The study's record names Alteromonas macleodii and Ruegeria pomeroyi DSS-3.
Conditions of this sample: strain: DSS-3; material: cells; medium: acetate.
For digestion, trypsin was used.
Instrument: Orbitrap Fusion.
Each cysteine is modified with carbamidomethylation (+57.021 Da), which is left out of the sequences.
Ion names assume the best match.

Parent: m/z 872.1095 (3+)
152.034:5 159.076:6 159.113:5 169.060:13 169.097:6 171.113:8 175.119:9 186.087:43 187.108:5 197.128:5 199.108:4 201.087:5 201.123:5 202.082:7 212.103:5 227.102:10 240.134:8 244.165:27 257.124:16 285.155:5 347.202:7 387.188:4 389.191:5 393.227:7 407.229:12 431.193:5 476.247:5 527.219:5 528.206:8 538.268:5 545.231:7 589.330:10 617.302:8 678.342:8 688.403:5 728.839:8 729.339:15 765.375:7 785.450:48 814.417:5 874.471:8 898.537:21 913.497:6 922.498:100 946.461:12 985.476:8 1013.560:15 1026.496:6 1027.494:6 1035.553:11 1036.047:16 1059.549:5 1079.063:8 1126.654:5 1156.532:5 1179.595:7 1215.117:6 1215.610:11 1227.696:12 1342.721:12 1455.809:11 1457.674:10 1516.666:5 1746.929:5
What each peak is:
| m/z | ion |
|---|---|
| 175.119 | y1 |
| 347.202 | y3 |
| 476.247 | y4 |
| 589.330 | y5 |
| 688.403 | y6 |
| 785.450 | y7 |
| 393.227 | y7^2 |
| 898.537 | y8 |
| 1013.560 | y9 |
| 1126.654 | y10 |
| 1227.696 | y11 |
| 1342.721 | y12 |
| 1455.809 | y13 |
| 1746.929 | y16 |
| 922.498 | y17^2 |
| 1035.553 | y19^2 |
| 1079.063 | y20^2 |
| 1179.595 | y22^2 |
| 1215.117 | y23^2 |
| 186.087 | b2 |
| 257.124 | b3 |
| 545.231 | b6 |
| 913.497 | y17-H2O^2 |
| 169.060 | b2-NH3 |
| 527.219 | b6-H2O |
| 528.206 | b6-NH3 |
| 159.076 | AS internal |
| 197.128 | PV internal |
| 199.108 | PE-CO internal |
| 202.082 | SN internal |
| 227.102 | PE internal |
| 389.191 | PPGH internal |
| 617.302 | PPGHLD internal |
| 1036.047 | y19^2 isotope |
| 1215.610 | y23^2 isotope |
Peptide matches: {"GQASNSPEPPGHLDTLDLPVIETAR": "99%"}
Monoisotopic mass: 2613.3035 Da | Precursor error: +1.2 ppm | Bond coverage: 18 of 24 | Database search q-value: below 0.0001 | Organism: Ruegeria pomeroyi
Likely interfering peptide: VSAELEGKEVDDEDLNGYLMYPK [z=3] - b2 187.108, y2 244.165, b4 387.188, y3 407.229, y4 538.268, y6 814.417, y8 985.476, b14 1516.666